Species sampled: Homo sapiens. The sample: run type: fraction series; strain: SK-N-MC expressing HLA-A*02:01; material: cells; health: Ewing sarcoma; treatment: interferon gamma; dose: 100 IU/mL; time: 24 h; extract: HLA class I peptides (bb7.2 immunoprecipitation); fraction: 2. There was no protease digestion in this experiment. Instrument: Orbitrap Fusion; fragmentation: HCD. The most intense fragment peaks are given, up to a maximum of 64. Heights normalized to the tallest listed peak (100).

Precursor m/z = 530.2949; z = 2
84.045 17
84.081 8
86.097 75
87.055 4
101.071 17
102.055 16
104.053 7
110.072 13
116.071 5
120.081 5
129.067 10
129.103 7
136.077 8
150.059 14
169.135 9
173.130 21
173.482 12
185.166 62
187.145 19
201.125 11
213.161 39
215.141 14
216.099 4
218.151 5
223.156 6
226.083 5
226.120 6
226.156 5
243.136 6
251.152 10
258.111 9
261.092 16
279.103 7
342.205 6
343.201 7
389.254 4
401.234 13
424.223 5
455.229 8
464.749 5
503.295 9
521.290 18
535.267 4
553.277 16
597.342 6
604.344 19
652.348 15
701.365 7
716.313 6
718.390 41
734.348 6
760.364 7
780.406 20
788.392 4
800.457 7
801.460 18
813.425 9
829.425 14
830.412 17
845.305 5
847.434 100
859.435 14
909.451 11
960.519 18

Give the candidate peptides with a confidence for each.
VLENTNRTL (almost certain, 99%)

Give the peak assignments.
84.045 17 immonium E-H2O
84.081 8 n/a
86.097 75 immonium L/I
87.055 4 immonium N
101.071 17 n/a
102.055 16 immonium E
104.053 7 n/a
110.072 13 n/a
116.071 5 n/a
120.081 5 n/a
129.067 10 n/a
129.103 7 n/a
136.077 8 n/a
150.059 14 n/a
169.135 9 n/a
173.130 21 n/a
173.482 12 n/a
185.166 62 a2
187.145 19 n/a
201.125 11 n/a
213.161 39 b2
215.141 14 y2-H2O
216.099 4 NT internal
218.151 5 n/a
223.156 6 n/a
226.083 5 n/a
226.120 6 n/a
226.156 5 n/a
243.136 6 LE internal
251.152 10 n/a
258.111 9 n/a
261.092 16 n/a
279.103 7 n/a
342.205 6 b3
343.201 7 n/a
389.254 4 y3
401.234 13 n/a
424.223 5 y7^2
455.229 8 n/a
464.749 5 b8^2
503.295 9 y4
521.290 18 parent-H2O^2
535.267 4 n/a
553.277 16 n/a
597.342 6 n/a
604.344 19 y5
652.348 15 n/a
701.365 7 y6-NH3
716.313 6 n/a
718.390 41 y6
734.348 6 n/a
760.364 7 n/a
780.406 20 n/a
788.392 4 n/a
800.457 7 n/a
801.460 18 n/a
813.425 9 n/a
829.425 14 y7-H2O
830.412 17 y7-NH3
845.305 5 n/a
847.434 100 y7
859.435 14 n/a
909.451 11 n/a
960.519 18 y8

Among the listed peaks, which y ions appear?
y3, y4, y5, y6, y7 and y8.

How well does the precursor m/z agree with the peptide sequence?
From the calculated m/z, 530.2933, an error of +3.0 ppm follows.